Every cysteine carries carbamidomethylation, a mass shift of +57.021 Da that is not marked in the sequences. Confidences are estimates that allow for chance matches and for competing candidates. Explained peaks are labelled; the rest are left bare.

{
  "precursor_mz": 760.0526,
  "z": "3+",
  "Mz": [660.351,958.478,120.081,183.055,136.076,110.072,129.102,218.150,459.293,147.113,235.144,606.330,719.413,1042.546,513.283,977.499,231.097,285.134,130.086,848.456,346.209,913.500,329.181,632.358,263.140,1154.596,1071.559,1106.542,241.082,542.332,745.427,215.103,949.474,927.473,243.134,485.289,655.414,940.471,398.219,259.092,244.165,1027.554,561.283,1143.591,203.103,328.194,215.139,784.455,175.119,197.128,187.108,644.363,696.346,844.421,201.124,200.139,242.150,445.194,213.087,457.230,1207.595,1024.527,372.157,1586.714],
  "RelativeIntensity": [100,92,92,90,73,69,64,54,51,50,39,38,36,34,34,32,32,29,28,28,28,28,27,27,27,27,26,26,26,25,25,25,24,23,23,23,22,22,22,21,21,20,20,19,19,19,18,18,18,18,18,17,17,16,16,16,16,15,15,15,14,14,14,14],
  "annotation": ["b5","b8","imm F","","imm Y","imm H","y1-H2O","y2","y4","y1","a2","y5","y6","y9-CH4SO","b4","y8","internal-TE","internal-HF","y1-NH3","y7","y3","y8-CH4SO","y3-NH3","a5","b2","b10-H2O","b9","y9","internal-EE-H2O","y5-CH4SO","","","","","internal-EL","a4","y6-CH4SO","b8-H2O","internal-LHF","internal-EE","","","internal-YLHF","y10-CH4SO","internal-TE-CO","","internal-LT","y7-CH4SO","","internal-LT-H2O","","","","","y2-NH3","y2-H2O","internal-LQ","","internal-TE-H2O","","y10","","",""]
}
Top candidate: VYLHFPSNLTEEELM[Oxidation]LQAK, high, 99%
Elemental formula: C103H160N24O32S | Calculated mass: 2277.1351 Da | Precursor error: +0.4 ppm | Intensity explained: 79% | Bonds covered: 14 of 18 | Neutral mass: 2277.136 Da | Residues whose order the peaks leave open: V1-Y2, L3-H4, P6-N8

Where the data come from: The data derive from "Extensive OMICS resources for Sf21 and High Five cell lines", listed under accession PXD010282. The study's record names Spodoptera frugiperda and Trichoplusia ni. Conditions of this sample: strain: Sf21; material: cells; extract: tryptic peptides, high pH reversed-phase prefractionated; method: MaxQuant Andromeda peak list, HCD FTMS. The protease here was trypsin. Note that fragments of known charge are reported as if singly charged.